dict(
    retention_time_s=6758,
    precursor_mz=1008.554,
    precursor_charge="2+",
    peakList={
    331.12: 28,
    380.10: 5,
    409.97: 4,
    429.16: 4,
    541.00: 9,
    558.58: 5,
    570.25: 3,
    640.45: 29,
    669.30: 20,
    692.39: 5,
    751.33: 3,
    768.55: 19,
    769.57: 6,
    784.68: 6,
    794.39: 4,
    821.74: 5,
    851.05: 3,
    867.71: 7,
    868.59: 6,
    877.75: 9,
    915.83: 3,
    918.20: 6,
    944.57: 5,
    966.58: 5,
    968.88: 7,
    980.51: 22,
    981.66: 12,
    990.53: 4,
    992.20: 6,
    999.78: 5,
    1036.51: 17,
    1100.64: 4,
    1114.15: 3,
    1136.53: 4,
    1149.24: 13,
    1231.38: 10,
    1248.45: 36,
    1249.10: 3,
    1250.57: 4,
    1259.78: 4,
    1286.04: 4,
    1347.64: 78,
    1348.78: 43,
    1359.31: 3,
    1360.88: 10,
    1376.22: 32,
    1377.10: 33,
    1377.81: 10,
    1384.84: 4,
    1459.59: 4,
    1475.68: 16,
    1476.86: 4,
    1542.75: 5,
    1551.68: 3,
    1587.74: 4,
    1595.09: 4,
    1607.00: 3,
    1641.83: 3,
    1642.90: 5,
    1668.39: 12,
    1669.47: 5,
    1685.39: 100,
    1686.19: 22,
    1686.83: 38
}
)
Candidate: YVFMQPNGVLVQPLVPSK [99%]
Calculated monoisotopic mass: 2015.0914 Da | Explained intensity: 49% | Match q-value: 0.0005 | Taxon: Eubacterium maltosivorans | Neutral mass: 2015.093 Da
Peak labels:
331.12,y3
409.97,b3
541.00,b4
640.45,y6
669.30,b5
751.33,y7-NH3
768.55,y7
769.57,y7 13C
877.75,y16^2+
980.51,y9
981.66,y9 13C
1036.51,b9
1136.53,y11
1149.24,b10
1231.38,b11-NH3
1248.45,b11
1250.57,y12
1347.64,y13
1348.78,y13 13C
1475.68,y14
1476.86,y14 13C
1607.00,y15

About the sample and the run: The sample analysed here came from Eubacterium maltosivorans. Cells harvested at late exponential phase; in-stage-tip preparation with DTT reduction, acrylamide alkylation, on-tip trypsin digestion on C18 membranes; nanoLC-MS/MS on an LTQ-Orbitrap XL. Sample conditions: material: cells; time: late exponential phase. The proteins had been digested by trypsin. Peptides were fragmented with CID. The fragment scans are low resolution (about ±0.5 m/z).